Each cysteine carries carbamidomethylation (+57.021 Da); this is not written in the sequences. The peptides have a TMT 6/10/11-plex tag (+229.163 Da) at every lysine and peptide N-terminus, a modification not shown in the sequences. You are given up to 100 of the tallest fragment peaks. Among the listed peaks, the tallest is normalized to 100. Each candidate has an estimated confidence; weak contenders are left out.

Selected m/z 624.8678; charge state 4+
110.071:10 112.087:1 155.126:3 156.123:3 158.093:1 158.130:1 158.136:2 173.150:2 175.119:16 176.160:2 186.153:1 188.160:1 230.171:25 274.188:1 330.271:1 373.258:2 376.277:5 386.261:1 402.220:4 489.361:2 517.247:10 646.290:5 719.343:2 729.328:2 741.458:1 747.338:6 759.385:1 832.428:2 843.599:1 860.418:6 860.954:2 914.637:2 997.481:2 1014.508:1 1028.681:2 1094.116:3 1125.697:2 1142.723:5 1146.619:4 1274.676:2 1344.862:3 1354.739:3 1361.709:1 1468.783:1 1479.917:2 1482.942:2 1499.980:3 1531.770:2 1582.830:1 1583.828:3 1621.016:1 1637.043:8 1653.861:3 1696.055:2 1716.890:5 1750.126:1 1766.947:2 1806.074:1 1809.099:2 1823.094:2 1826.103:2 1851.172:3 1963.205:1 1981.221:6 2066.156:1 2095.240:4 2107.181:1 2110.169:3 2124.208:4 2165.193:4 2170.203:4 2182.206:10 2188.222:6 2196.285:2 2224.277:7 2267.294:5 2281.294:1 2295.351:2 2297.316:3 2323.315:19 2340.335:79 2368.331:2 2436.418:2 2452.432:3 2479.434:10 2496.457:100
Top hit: GDDETLHKNNALKVVR
Confidence in the match: 99%
Other possibilities: nothing close
Calculated mass: 2495.4429 Da
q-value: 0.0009
Source protein: Myosin-10 (MYH10, P35580)
Location: 1099-1114
Species: Homo sapiens
Neutral mass: 2495.442 Da
Residues whose order the peaks leave open: G1-D2
Marked peaks: 110.071 is immonium H; 112.087 is immonium R-NH3; 158.093 is y1-NH3; 175.119 is y1; 230.171 is whole tag; 274.188 is y2; 373.258 is y3; 402.220 is b2; 517.247 is b3; 646.290 is b4; 719.343 is a5; 729.328 is b5-H2O; 747.338 is b5; 832.428 is a6; 843.599 is y5; 860.418 is b6; 914.637 is y6; 997.481 is b7; 1028.681 is y7; 1125.697 is y8-NH3; 1142.723 is y8; 1354.739 is b8; 1468.783 is b9; 1482.942 is y9-NH3; 1499.980 is y9; 1582.830 is b10; 1637.043 is y10; 1653.861 is b11; 1750.126 is y11; 1766.947 is b12; 1851.172 is y12; 1963.205 is y13-NH3; 2095.240 is y14; 2107.181 is b13-NH3; 2124.208 is b13; 2496.457 is prec

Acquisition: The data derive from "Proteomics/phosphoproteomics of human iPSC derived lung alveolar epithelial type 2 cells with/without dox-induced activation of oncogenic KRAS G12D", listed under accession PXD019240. Origin (species): Homo sapiens. Digest: trypsin. Source instrument: Q Exactive HF-X. Peaks come from MaxQuant's processed lists, in which most multiply charged fragments are given as 1+.